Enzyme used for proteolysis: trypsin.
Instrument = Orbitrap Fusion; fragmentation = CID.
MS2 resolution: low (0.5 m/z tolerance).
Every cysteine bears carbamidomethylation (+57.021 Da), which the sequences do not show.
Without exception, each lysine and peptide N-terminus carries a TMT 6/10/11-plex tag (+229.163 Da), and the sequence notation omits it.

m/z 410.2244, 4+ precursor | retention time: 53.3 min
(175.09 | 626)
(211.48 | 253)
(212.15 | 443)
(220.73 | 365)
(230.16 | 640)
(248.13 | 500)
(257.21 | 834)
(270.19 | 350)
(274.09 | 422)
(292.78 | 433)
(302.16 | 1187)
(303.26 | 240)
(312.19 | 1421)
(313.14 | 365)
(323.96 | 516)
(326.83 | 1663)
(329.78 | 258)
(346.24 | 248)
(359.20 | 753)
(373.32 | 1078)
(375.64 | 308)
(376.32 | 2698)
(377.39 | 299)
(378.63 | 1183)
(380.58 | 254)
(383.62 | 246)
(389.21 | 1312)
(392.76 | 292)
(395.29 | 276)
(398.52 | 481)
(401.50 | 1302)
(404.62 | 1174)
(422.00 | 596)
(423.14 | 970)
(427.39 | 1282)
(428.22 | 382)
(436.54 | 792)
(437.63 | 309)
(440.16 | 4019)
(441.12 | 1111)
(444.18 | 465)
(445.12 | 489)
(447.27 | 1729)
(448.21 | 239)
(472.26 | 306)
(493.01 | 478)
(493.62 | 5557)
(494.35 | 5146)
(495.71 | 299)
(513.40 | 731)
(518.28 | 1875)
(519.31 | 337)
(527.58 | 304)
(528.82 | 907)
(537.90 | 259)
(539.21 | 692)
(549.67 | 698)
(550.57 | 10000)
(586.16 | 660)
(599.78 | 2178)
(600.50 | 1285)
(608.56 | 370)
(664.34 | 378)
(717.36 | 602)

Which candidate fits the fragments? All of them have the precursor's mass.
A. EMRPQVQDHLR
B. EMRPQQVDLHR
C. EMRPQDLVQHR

Option C: EMRPQDLVQHR. Match counts for b and y ions: 9 for A, 11 for B and 17 for C.

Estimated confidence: 99%
Explained peaks:
175.09	y_1
312.19	y_2
440.16	y_3
539.21	y_4
326.83	y_5(2+)
359.20	b_1
493.62	b_6(2+)
550.57	b_7(2+)
599.78	b_8(2+)
423.14	y_3-NH3
427.39	b_5-H2O(2+) or y_10(3+)
441.12	y_3+i